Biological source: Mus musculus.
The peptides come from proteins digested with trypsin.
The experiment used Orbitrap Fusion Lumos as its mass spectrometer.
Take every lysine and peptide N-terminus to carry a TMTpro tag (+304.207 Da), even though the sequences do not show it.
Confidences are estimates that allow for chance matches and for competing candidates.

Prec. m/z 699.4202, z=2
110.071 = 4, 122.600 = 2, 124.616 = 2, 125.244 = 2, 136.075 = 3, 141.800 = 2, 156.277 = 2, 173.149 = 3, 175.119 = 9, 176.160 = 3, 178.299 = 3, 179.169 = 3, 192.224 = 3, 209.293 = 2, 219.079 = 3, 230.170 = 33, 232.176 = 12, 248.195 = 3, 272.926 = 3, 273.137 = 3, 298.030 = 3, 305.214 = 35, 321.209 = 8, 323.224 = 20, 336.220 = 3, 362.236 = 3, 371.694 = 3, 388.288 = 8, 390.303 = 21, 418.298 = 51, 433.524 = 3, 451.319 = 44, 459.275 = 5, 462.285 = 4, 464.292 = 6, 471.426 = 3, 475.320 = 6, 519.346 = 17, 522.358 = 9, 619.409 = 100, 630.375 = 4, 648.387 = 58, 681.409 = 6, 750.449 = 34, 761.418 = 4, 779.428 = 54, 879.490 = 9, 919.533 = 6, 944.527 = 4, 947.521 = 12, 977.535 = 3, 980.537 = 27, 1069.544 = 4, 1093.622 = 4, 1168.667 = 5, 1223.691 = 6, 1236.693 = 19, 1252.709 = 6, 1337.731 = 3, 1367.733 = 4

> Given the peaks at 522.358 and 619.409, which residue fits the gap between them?
Gap: 97.051 | Match: proline (P) | Residue mass: 97.053

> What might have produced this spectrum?
#1 LTEMPAK (99%)

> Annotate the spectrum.
ion	m/z
y1	451.319
y2	522.358
y3	619.409
y4	750.449
y5	879.490
y6	980.537
b1	418.298
b2	519.346
b3	648.387
b4	779.428
b6	947.521
b3-H2O	630.375
b4-H2O	761.418
a1	390.303
whole tag	305.214

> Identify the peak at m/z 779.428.
Ion: b4. m/z: 779.428. Corresponds to the first 4 residues (LTEM), charge 1+.

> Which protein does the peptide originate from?
Kelch-like protein 31 (Klhl31, Q8BWA5), residues 348 to 354.

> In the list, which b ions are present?
b1, b2, b3, b4 and b6.